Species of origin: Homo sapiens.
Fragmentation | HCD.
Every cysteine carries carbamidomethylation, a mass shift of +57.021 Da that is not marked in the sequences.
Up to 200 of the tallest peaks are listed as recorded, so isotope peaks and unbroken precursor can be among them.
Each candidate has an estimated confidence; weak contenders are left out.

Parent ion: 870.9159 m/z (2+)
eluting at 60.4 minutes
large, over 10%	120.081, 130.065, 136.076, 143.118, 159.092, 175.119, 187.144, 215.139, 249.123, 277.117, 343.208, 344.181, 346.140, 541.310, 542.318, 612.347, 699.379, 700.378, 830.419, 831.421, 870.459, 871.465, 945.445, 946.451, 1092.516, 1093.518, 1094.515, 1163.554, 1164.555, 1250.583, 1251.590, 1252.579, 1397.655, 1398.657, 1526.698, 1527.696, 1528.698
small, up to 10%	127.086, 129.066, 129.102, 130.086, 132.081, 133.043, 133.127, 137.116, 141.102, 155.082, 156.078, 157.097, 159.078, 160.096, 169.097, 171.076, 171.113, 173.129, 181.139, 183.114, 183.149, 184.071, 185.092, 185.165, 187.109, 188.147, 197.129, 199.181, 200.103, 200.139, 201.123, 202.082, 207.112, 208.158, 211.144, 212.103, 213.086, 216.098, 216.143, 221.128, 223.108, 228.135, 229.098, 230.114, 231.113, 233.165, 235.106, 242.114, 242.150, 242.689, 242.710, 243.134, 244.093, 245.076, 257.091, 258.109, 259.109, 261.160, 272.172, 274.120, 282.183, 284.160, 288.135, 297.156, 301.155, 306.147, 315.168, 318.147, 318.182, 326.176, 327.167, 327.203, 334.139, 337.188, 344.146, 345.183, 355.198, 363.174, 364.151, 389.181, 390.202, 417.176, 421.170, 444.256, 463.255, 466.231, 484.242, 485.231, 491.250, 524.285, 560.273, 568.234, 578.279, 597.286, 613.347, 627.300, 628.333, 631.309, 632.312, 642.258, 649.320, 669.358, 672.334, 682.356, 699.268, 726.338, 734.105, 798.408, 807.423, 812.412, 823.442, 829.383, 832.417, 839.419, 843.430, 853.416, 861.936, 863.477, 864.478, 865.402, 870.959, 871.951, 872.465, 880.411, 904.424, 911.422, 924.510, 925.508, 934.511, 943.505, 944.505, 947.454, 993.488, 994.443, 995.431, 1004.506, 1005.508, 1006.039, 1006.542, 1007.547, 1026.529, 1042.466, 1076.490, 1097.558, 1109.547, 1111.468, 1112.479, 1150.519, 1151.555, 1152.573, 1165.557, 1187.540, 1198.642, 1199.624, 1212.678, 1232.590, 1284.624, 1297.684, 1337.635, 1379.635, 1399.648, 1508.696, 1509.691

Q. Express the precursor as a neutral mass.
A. The expression (m/z − 1.00728) × 2 evaluates to 1739.817 Da.

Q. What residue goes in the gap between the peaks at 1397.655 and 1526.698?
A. The separation is 129.043, consistent with glutamate (E) at residue mass 129.043.

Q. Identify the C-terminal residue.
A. R = arginine.

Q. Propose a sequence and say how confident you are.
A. TLEFSAFDMSAPTPAR (99%)

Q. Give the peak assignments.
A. 187.14 [a2], 215.14 [b2], 1092.52 [y10], 1250.58 [y12], 541.31 [y5], 945.45 [y9], 344.18 [b3], 1397.66 [y13], 830.42 [y8], 1251.59 [y12 iso1], 699.38 [y7], 1163.55 [y11], 1093.52 [y10 iso1], 120.08 [F immonium], 1398.66 [y13 iso1], 612.35 [y6], 1164.56 [y11 iso1], 946.45 [y9 iso1], 343.21 [y3], 1526.70 [y14], 1527.70 [y14 iso1], 831.42 [y8 iso1], 1094.52 [y10 iso2], 542.32 [y5 iso1], 249.12 [int. EF-CO], 175.12 [y1], 277.12 [int. EF], 1528.70 [y14 iso2], 700.38 [y7 iso1], 346.14 [int. EFS-H2O], 1399.65 [y13 iso2], 491.25 [b4], 1165.56 [y11 iso2], 631.31 [b6-H2O], 524.29 [y5-NH3], 243.13 [int. LE], 613.35 [y6 iso1], 288.14 [int. FSA-H2O], 345.18 [b3 iso1], 188.15 [a2 iso1], 947.45 [y9 iso2], 216.14 [b2 iso1], 911.42 [b8], 235.11 [int. FS], 169.10 [int. AP], 364.15 [int. EFS], 1508.70 [y14-H2O], 197.13 [b2-H2O], 421.17 [int. SAFD], 560.27 [b5-H2O], 1111.47 [b10-H2O], 832.42 [y8 iso2], 1509.69 [y14-H2O iso1], 306.15 [int. FSA], 632.31 [b6-H2O iso1], 812.41 [y8-H2O], 159.08 [int. SA], 649.32 [b6], 463.26 [a4], 259.11 [int. EF-H2O], 141.10 [int. AP-CO], 578.28 [b5], 1112.48 [b10-H2O iso1], 390.20 [int. LEF], 682.36 [y7-NH3], 207.11 [int. FS-CO], 444.26 [y4], 1379.64 [y13-H2O], 334.14 [int. AFD]

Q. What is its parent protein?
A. Ubiquitin-like modifier-activating enzyme ATG7 (ATG7, O95352), residues 64 to 79.

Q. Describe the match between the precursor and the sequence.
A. Theoretical m/z = 870.9167, thus error = -0.9 ppm.

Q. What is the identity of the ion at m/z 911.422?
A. m/z 911.422 represents b8, namely the first 8 residues (TLEFSAFD), charge 1+.